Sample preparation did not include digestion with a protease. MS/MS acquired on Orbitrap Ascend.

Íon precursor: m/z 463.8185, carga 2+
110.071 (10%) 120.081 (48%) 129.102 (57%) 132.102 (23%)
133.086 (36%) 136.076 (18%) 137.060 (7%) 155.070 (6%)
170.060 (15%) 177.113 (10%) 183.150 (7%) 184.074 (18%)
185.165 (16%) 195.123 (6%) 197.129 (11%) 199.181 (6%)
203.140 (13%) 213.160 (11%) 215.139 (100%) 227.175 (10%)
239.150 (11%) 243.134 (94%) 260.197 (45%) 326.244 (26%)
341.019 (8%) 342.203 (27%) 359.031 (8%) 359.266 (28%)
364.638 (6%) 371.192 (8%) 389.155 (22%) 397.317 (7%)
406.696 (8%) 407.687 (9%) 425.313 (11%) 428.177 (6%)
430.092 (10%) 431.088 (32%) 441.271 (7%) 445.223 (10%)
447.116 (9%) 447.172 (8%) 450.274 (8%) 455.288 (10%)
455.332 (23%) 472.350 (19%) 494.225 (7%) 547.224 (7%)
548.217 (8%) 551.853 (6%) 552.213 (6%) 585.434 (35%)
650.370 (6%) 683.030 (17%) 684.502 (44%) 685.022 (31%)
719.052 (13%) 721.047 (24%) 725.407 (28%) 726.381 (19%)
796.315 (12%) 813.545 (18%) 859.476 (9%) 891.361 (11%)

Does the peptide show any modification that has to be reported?
No modifications to list.

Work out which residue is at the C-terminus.
Leucine or isoleucine (L/I)

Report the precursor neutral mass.
Applying (m/z − 1.00728) × 2 yields 925.622 Da.

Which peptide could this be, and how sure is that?
LEVLIVKL (0.99)

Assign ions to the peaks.
132.102 -> y1 | 215.139 -> a2 | 243.134 -> b2 | 260.197 -> y2 | 326.244 -> internal VLI | 342.203 -> b3 | 359.266 -> y3 | 425.313 -> internal VLIV | 455.288 -> b4 | 472.350 -> y4 | 585.434 -> y5 | 684.502 -> y6 | 813.545 -> y7

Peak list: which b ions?
b2, b3 and b4.